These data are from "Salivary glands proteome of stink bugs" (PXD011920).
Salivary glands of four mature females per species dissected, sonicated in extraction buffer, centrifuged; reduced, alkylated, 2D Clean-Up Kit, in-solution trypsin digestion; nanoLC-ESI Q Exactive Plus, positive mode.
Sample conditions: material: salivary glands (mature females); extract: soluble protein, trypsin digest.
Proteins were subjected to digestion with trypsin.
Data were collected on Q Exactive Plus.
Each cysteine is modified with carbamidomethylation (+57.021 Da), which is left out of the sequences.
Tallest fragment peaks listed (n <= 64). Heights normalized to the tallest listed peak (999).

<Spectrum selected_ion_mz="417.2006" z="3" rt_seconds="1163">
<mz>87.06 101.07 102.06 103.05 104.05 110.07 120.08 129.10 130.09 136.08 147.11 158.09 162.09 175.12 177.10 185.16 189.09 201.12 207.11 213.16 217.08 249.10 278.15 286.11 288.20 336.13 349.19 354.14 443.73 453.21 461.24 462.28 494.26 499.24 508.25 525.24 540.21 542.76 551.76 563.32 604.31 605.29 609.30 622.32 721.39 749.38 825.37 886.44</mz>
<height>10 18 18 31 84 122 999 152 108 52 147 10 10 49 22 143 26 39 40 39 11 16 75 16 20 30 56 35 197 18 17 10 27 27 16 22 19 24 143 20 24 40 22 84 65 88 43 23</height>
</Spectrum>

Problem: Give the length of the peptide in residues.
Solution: Number of residues: 11.

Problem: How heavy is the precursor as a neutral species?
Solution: The expression (m/z − 1.00728) × 3 evaluates to 1248.580 Da.

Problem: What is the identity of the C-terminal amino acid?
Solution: The residue is lysine (K).

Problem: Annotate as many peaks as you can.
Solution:
m/z 147.11: y1
m/z 278.15: y2
m/z 349.19: y3
m/z 462.28: y4
m/z 563.32: y5
m/z 749.38: y7
m/z 886.44: y8
m/z 443.73: y8^2
m/z 508.25: y9^2
m/z 551.76: y10^2
m/z 129.10: y1-18
m/z 130.09: y1-17
m/z 499.24: y9-18^2
m/z 542.76: y10-18^2
m/z 207.11: a2
m/z 189.09: internal-SE-28
m/z 217.08: internal-SE
m/z 336.13: internal-SEH-18
m/z 354.14: internal-SEH
m/z 102.06: immonium E
m/z 104.05: immonium M
m/z 110.07: immonium H
m/z 120.08: immonium F

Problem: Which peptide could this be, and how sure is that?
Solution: FSEHGETLAMK [99%]

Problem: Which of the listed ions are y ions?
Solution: y1, y2, y3, y4, y5, y7, y8, y9 and y10.